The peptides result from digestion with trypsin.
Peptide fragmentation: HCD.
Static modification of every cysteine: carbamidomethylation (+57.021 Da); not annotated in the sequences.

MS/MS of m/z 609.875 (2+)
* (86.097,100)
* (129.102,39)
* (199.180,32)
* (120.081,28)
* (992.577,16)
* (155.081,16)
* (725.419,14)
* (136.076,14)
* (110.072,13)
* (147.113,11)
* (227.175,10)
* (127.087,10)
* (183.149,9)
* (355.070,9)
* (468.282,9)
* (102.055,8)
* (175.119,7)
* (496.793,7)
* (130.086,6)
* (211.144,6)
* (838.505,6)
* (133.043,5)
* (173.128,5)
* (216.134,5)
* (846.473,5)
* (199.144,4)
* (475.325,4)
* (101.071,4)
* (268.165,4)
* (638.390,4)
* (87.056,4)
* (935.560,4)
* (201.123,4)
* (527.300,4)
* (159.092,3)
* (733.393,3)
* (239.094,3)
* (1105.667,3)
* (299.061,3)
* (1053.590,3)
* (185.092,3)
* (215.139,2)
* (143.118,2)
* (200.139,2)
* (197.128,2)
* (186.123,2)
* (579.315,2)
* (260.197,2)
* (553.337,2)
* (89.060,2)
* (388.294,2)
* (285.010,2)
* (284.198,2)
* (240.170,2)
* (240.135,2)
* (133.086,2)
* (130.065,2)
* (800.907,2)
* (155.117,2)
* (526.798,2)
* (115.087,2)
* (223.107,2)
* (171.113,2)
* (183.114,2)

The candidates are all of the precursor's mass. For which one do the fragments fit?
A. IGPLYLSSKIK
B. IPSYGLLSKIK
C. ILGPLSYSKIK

The peptide is ILGPLSYSKIK (C).

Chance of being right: 99%
Fragment assignments:
| m/z | ion |
|---|---|
| 147.113 | y1 +K |
| 260.197 | y2 +I |
| 388.294 | y3 +K |
| 475.325 | y4 +S |
| 638.390 | y5 +Y |
| 725.419 | y6 +S |
| 838.505 | y7 +L |
| 935.560 | y8 +P |
| 468.282 | y8(2+) |
| 992.577 | y9 +G |
| 496.793 | y9(2+) |
| 1105.667 | y10 +L |
| 553.337 | y10(2+) |
| 227.175 | b2 +IL |
| 284.198 | b3 +G |
| 129.102 | y1-H2O |
| 130.086 | y1-NH3 |
| 199.180 | a2 |
| 127.087 | internal GP-CO |
| 143.118 | internal LG-CO |
| 155.081 | internal GP |
| 171.113 | internal LG |
| 173.128 | internal LS-CO |
| 183.114 | internal LS-H2O |
| 183.149 | internal PL-CO |
| 201.123 | internal LS |
| 211.144 | internal PL |
| 216.134 | internal SK |
| 268.165 | internal LGP |
| 86.097 | imm. L/I |
| 136.076 | imm. Y |